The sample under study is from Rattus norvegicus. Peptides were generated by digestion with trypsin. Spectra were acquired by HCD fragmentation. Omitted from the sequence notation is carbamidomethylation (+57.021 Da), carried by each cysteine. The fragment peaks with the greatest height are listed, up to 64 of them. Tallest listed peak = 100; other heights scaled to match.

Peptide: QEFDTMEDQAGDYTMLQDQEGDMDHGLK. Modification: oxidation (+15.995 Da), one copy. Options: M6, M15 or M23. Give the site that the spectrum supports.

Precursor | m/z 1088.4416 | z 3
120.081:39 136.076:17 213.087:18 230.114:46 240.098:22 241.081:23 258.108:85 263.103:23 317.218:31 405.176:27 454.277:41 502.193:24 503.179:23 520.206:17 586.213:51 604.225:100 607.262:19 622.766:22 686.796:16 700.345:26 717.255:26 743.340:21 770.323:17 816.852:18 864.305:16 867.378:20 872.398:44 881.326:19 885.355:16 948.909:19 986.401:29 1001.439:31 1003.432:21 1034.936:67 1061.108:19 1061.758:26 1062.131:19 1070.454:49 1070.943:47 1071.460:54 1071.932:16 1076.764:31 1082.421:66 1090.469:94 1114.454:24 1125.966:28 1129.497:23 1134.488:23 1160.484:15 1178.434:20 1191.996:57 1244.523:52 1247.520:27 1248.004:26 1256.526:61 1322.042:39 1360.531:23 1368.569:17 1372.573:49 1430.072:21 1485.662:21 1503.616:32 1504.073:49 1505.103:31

M15 fits y8+ at 872.398, y9+ at 1001.439 and y11+ at 1244.523; the alternative, M23, fails to. With the modification on M15 there is a fit to y18++ at 1034.936, y21++ at 1191.996 and y22++ at 1256.526; with it on M6 there is not. The modification sits at M15, so the peptide is QEFDTMEDQAGDYTM(+15.99)LQDQEGDMDHGLK.

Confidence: confident
Marked peaks:
120.081 immonium F
136.076 immonium Y
230.114 a2+
240.098 b2-H2O+
241.081 b2-NH3+
258.108 b2+
263.103 int(FD)
317.218 y3+
405.176 b3+
454.277 y4+
502.193 b4-H2O+
503.179 b4-NH3+
520.206 b4+
604.225 b5-NH3+
622.766 y11++
686.796 y12++
700.345 y6+
743.340 y13++
816.852 y14++
864.305 b7-NH3+
867.378 y15++
872.398 y8+
881.326 b7+
948.909 y16++
1001.439 y9+
1034.936 y18++
1070.454 y19++
1125.966 y20-NH3++
1129.497 y10+
1134.488 y20++
1178.434 b10-NH3+
1191.996 y21++
1244.523 y11+
1247.520 y22-H2O++
1248.004 y22-NH3++
1256.526 y22++
1322.042 y23++
1372.573 y12+
1430.072 y25++
1485.662 y13+
1503.616 y26++